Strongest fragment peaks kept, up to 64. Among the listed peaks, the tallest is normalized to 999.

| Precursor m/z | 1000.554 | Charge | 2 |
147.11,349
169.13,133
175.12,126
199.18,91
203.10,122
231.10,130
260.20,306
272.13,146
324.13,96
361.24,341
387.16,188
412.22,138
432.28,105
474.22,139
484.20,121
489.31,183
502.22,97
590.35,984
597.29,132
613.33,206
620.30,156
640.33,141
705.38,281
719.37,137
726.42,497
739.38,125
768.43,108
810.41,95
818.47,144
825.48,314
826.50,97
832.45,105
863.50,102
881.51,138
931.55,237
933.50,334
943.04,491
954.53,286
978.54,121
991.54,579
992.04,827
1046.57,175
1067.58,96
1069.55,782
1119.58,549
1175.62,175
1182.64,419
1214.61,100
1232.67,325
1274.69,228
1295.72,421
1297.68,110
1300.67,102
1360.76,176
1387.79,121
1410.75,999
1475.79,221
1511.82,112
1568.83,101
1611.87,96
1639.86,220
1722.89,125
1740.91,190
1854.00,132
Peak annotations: y1 +R at 175.12, y5 at 620.30, y6 +V at 719.37, y7 +L at 832.45, y8 +T at 933.50, y9 +W at 1119.58, y10 +L at 1232.67, y11 +K at 1360.76, y12 +D at 1475.79, b4 at 412.22, b6 +LD at 640.33, b7 +K at 768.43, b8 +L at 881.51, b9 +W at 1067.58, b8-H2O at 863.50, p-H2O²⁺ at 991.54, p-NH3²⁺ at 992.04
Interpretation: PTVNLDKLWTLVSEQTR
Estimated probability: 0.99
Monoisotopic mass: 1999.0738 Da | Protein's organism: Homo sapiens

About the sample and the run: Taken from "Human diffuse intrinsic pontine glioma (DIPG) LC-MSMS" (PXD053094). Material from Homo sapiens was analysed. Recorded for this sample: material: anti-Flag immunoprecipitate from whole-cell lysate; extract: Flag affinity pull-down, SDS-PAGE gel bands. Proteins were subjected to digestion with trypsin. Fragmentation was carried out by HCD, with Q Exactive HF as the instrument.